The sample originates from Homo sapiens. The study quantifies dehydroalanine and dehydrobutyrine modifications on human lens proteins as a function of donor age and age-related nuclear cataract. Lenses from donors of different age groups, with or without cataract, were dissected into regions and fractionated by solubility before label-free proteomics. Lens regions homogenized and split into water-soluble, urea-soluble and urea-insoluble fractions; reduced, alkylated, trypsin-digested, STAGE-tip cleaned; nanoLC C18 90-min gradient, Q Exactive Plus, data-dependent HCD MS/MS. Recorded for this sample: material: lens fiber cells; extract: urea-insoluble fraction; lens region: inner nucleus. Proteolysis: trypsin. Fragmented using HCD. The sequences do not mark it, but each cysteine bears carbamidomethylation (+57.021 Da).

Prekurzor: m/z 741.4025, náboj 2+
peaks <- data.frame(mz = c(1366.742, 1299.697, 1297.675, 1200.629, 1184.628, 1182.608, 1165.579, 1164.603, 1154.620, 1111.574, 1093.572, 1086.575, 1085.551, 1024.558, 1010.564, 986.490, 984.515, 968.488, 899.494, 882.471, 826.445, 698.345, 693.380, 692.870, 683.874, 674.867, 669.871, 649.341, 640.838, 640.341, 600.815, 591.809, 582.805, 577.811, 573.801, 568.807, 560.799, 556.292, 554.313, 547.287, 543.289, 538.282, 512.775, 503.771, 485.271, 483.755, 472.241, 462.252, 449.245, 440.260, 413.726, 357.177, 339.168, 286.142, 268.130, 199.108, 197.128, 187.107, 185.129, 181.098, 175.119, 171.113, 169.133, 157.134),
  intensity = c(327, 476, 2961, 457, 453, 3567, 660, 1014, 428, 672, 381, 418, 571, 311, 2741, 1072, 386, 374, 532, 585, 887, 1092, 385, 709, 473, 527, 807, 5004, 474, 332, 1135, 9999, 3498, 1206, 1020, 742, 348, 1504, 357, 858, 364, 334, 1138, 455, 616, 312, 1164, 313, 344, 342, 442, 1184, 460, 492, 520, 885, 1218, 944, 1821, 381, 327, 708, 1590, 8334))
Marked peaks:
mz,ion
187.107,y_2 +AP
472.241,y_5 +PTS
1200.629,y_11
600.815,y_11(2+)
1297.675,y_12 +P
649.341,y_12(2+)
185.129,b_2 +AI
882.471,b_8
1010.564,b_9 +K
554.313,b_10(2+) +P
1366.742,b_13 +TSA
683.874,b_13(2+)
357.177,y_4-H2O
1182.608,y_11-H2O
591.809,y_11-H2O(2+)
640.341,y_12-H2O(2+)
674.867,b_13-H2O(2+)
157.134,a_2
169.133,int PV-CO
171.113,int PT-CO
181.098,int PT-H2O
197.128,int PV
199.108,int PT
268.130,int PTS-H2O
286.142,int PTS
440.260,int PVSR
543.289,int REEK
698.345,int PVSREE
640.838,y_12-H2O(2+) 13C
Hits:
- AIPVSREEKPTSAP	99%
Calculated mass: 1480.7886 Da
Explained intensity: 67%
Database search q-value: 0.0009
Source protein: Alpha-crystallin A chain (CRYAA, P02489)
Location: 158-171
Species: Homo sapiens
Neutral mass: 1480.790 Da
Order not fixed by the main ion series: A1-I2, V4-E8, T11-S12